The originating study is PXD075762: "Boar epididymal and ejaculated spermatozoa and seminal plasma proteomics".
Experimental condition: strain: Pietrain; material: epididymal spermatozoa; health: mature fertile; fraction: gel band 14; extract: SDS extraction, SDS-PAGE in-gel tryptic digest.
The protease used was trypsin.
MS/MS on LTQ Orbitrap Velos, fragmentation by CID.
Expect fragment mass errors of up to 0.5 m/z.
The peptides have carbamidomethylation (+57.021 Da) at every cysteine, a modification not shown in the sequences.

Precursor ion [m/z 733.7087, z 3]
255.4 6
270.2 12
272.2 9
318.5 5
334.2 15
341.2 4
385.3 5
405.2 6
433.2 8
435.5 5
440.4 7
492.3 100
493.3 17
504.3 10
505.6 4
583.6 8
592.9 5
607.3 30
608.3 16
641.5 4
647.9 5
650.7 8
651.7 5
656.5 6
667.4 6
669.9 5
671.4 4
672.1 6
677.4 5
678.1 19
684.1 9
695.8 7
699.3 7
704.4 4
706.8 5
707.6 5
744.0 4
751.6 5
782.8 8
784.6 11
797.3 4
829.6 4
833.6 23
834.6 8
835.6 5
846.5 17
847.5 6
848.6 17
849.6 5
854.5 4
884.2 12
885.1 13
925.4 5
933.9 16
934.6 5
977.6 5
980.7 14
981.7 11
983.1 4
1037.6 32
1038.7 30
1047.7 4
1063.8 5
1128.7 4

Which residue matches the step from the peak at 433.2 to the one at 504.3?
The observed gap, 71.1, agrees with the residue mass of alanine (A), 71.0.

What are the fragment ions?
492.3,y4
1037.6,y9
607.3,y5
833.6,y7
493.3,y4 M+1
848.6,y15^2+
846.5,b8
608.3,y5 M+1
933.9,y17^2+
334.2,b3
980.7,y8
884.2,y16^2+
784.6,y14^2+
981.7,y8 M+1
504.3,b5
684.1,b13^2+
272.2,y2
433.2,b4
834.6,y7 M+1
847.5,b8 M+1
405.2,a4
677.4,y12^2+
854.5,b16^2+

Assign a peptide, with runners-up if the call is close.
DAM[Oxidation]VAKVDTSKGFLIDGYPR (prob. 99%)

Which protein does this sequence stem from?
Adenylate kinase isoenzyme 1 (AK1, P00571), residues 78 to 97 (not unique: other genes encoding it, 4).

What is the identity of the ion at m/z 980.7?
The peak at m/z 980.7 is the ion y8, which here means the last 8 residues (FLIDGYPR), charge 1+.